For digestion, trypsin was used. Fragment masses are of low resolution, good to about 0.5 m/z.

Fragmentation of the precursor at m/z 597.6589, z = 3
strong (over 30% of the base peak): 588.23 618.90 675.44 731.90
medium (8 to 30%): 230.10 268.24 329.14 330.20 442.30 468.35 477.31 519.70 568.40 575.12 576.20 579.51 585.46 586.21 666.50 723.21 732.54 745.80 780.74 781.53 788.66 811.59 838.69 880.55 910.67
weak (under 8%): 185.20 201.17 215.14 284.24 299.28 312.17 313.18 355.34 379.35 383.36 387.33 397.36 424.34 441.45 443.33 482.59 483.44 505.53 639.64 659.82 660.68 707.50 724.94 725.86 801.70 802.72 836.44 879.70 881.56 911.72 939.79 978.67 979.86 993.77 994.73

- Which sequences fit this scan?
  DNVLITPHIGSASVTTR[Label:13C(6)15N(4)] (confidence 99%)

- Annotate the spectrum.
  y1 185.20; y3 387.33; y8 788.66; y10^2 519.70; y11^2 568.40; y12^2 618.90; y13^2 675.44; y14^2 731.90; y15^2 781.53; y16^2 838.69; b2 230.10; b3 329.14; b4 442.30; y2-H2O 268.24; y4-H2O 468.35; y13-H2O^2 666.50; b3-NH3 312.17; b4-H2O 424.34